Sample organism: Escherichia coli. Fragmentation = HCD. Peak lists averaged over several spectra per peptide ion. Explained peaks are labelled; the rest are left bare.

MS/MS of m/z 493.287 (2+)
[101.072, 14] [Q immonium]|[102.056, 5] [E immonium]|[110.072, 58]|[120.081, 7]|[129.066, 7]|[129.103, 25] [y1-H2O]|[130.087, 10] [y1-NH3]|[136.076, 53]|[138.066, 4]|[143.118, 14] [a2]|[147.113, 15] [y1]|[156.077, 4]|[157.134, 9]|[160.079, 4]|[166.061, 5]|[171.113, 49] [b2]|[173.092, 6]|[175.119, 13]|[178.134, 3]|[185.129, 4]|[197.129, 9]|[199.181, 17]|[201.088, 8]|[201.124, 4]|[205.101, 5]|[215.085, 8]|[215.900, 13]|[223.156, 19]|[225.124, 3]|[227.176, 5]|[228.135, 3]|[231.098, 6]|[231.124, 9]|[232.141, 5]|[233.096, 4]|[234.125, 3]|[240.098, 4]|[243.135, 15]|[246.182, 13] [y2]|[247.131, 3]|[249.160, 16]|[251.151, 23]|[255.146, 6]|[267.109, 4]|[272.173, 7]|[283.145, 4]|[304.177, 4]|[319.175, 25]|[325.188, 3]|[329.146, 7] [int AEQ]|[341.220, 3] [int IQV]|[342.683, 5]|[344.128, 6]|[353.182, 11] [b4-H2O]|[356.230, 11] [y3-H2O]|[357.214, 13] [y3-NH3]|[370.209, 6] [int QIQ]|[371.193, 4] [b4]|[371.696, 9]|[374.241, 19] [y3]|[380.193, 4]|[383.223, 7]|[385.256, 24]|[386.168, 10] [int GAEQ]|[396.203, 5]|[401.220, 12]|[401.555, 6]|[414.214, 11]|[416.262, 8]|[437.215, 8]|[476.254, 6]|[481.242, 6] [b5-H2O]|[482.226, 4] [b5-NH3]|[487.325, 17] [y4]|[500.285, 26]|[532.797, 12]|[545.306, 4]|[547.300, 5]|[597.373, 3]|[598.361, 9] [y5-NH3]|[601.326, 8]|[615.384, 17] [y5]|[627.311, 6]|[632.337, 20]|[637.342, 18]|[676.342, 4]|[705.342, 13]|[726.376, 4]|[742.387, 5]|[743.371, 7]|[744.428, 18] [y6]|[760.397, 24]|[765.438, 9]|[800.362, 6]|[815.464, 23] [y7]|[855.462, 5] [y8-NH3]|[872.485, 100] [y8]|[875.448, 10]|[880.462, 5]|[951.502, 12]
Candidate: IGAEQIQVK
Probability correct: 0.99